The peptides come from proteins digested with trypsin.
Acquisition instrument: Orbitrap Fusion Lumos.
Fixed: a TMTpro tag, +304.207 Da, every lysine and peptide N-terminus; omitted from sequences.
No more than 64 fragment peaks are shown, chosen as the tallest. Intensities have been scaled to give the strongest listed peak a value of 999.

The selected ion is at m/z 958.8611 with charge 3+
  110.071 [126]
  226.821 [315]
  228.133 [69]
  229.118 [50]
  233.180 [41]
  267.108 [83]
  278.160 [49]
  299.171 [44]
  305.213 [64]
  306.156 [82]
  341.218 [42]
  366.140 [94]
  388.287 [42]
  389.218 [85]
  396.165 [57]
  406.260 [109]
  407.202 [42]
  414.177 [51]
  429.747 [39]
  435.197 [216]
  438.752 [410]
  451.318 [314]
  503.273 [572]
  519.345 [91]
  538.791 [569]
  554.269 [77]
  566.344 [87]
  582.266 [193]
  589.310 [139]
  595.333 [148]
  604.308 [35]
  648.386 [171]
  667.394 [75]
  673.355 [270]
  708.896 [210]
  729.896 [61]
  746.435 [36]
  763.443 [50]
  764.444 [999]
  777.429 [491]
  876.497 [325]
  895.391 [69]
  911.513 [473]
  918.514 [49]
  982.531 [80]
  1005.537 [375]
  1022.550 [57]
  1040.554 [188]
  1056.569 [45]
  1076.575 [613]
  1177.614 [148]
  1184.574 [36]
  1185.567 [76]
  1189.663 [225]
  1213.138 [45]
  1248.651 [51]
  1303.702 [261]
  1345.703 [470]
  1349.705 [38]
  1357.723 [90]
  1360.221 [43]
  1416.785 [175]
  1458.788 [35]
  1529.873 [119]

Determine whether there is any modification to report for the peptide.
No, there is none to report.

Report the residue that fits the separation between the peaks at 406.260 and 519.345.
Gap 113.085: leucine or isoleucine (L/I), residue mass 113.084.

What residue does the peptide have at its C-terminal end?
Lysine, written K.

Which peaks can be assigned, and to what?
y1 +K at 451.32; y2 +D at 566.34; y3 +T at 667.39; y4 +P at 764.44; y5 +F at 911.51; y6 +E at 1040.55; y7 +H at 1177.61; y7++ at 589.31; y8 +A at 1248.65; y9 +P at 1345.70; y9++ at 673.36; y10 +L at 1458.79; y10++ at 729.90; b1 +T at 406.26; b2 +L at 519.35; b3 +E at 648.39; b4 +E at 777.43; b5 +V at 876.50; b6 +E at 1005.54; b7 +A at 1076.58; b8 +I at 1189.66; b9 +N at 1303.70; b10 +L at 1416.79; b11 +L at 1529.87; b15++ at 982.53; y4-H2O at 746.44; y6-H2O at 1022.55; int(IN) at 228.13; int(EV) at 229.12; int(HE) at 267.11; int(AIN) at 299.17; int(PAH) at 306.16; int(INL) at 341.22; int(HEF-H2O) at 396.17; int(HEF) at 414.18; int(PAHE) at 435.20; int(PAHEF) at 582.27; immonium H at 110.07; cleaved tag at 305.21

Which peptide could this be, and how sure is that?
TLEEVEAINLLPAHEFPTDK
Confidence: confident, 99%